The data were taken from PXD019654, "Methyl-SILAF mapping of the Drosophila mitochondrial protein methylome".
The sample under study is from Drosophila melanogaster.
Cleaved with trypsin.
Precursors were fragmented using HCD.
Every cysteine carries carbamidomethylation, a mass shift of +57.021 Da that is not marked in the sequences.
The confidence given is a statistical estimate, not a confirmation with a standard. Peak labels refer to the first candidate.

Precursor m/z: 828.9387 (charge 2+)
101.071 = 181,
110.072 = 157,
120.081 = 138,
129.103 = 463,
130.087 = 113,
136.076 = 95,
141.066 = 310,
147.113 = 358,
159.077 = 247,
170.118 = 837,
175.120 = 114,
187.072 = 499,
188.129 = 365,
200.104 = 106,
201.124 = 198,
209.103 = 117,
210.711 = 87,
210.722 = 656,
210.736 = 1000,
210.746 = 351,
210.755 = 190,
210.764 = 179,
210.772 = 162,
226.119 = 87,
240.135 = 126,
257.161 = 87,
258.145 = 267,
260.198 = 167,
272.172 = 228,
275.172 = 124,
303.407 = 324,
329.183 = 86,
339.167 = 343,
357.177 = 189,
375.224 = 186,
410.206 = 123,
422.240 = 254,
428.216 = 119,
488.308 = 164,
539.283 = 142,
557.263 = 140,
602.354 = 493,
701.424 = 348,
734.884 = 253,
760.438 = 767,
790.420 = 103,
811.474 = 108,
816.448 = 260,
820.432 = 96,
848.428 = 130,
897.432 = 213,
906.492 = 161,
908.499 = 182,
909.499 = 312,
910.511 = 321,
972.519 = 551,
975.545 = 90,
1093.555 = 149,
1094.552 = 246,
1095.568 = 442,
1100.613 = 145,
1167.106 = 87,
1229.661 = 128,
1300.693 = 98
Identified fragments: 101.071 [immonium Q] | 120.081 [immonium F] | 129.103 [y1-H2O] | 130.087 [y1-NH3] | 147.113 [y1] | 201.124 [a2] | 257.161 [y2-H2O] | 258.145 [y2-NH3] | 275.172 [y2] | 329.183 [a3] | 339.167 [b3-H2O] | 357.177 [b3] | 410.206 [b4-H2O] | 422.240 [y3] | 428.216 [b4] | 557.263 [b5] | 760.438 [y6] | 897.432 [b8] | 972.519 [y8] | 1100.613 [y9] | 1229.661 [y10] | 1300.693 [y11]
Suggested sequence: EVQAEKPDPQIFQK (confident, 99%)
Calculated monoisotopic mass: 1655.8519 Da; Precursor error: +6.6 ppm; Bond coverage: 8 of 13; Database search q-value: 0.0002; Residues the ladder does not order: E1-Q3, P7-D8, P9-I11